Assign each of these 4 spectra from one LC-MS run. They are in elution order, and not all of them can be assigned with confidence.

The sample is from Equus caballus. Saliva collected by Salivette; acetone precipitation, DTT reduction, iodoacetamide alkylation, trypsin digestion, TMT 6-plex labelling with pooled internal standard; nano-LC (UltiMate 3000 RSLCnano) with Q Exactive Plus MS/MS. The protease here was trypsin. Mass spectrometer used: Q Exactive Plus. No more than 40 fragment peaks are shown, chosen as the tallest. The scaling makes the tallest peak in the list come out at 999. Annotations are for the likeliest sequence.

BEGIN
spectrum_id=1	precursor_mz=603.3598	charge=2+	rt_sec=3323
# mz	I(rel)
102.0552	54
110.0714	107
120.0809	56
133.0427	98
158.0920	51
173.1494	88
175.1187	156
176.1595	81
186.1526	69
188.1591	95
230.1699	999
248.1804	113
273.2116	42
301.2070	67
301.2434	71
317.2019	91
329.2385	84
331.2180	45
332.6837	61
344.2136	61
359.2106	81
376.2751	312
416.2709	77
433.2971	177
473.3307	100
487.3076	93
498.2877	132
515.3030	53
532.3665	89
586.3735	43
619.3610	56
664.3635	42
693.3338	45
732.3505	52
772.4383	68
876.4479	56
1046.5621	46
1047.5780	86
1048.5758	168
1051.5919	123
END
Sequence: not identified

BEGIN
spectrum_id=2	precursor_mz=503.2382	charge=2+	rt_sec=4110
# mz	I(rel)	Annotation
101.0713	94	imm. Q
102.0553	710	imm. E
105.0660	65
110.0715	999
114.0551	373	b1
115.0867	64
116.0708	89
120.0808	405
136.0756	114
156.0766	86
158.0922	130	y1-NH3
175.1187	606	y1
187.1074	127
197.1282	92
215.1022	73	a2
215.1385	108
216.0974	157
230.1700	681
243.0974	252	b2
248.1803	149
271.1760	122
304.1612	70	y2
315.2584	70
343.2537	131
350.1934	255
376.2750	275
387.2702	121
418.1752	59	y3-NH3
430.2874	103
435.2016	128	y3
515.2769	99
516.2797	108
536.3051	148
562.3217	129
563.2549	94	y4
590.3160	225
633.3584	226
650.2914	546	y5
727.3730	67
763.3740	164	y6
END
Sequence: (+42.01)-AELSQMER - confident, 98%
Modifications: acetylation on the N-terminus; Elemental formula: C40H68N12O16S; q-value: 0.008; Order taken from the database: none

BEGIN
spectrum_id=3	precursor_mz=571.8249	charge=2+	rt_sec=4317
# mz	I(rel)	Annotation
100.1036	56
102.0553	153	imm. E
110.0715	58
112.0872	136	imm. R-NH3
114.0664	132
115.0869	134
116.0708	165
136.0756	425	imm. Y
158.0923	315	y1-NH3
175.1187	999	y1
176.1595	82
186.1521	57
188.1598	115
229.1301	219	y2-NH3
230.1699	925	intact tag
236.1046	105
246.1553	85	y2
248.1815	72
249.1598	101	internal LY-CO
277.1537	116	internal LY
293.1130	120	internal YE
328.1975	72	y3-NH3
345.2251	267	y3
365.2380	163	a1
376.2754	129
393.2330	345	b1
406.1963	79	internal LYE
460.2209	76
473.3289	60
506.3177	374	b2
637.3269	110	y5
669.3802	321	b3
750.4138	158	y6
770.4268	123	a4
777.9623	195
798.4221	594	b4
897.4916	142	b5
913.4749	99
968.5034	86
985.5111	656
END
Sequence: (+229.16)-YLYEVAR - fairly confident, 85%
Modifications: a TMT 6/10/11-plex tag on the N-terminus; Elemental formula: C51[13C]4H84N11[15N]O14; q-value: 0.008; Protein's organism: Equus caballus; Order taken from the database: none

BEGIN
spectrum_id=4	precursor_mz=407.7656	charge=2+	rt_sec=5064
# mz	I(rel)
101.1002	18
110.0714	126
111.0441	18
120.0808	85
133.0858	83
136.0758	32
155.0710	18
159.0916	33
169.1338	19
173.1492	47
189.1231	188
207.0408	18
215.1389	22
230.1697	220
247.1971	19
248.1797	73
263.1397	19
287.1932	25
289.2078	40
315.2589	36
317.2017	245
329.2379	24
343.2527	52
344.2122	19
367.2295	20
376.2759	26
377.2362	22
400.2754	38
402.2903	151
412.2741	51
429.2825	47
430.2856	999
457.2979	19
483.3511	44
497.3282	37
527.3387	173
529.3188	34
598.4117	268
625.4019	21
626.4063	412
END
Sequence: unassigned